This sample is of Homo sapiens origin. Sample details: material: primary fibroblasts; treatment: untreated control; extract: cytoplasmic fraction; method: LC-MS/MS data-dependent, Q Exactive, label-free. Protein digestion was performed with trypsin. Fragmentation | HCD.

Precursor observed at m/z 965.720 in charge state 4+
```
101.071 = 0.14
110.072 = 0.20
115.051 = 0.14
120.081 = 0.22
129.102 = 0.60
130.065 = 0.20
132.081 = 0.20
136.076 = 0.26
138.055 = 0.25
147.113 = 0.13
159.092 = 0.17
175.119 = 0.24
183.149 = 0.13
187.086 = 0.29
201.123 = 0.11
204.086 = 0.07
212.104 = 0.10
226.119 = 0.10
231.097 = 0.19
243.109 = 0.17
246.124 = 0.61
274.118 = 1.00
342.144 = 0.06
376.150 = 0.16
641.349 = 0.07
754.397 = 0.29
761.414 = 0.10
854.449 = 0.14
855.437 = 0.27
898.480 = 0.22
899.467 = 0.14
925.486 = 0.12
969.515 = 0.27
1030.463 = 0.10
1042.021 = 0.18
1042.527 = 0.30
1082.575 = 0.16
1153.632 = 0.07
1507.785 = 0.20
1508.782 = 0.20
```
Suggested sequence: SWVNQMESQTGEASKLPYDVTPEQALAHEEVKTR with an M+1 precursor, favoured; else SWVN[Deamidated]QMESQTGEASKLPYDVTPEQALAHEEVKTR, outside chance; else SWVNQ[Deamidated]MESQTGEASKLPYDVTPEQALAHEEVKTR, outside chance
Protein: Ras GTPase-activating-like protein IQGAP1 (IQGAP1, P46940)
Location: 1097-1130
Fragment assignments for the leading candidate:
m/z 101.071: immonium Q
m/z 110.072: immonium H
m/z 136.076: immonium Y
m/z 159.092: immonium W
m/z 175.119: y1
m/z 201.123: internal-VT
m/z 243.109: internal-NQ
m/z 246.124: a2
m/z 274.118: b2
m/z 376.150: internal-PYD
m/z 641.349: y11++
m/z 754.397: y13++
m/z 761.414: y6
m/z 854.449: y15++
m/z 898.480: y7
m/z 969.515: y8
m/z 1042.021: y18++
m/z 1042.527: y18++ M+1
m/z 1153.632: y10
m/z 1507.785: y13
m/z 1508.782: y13 M+1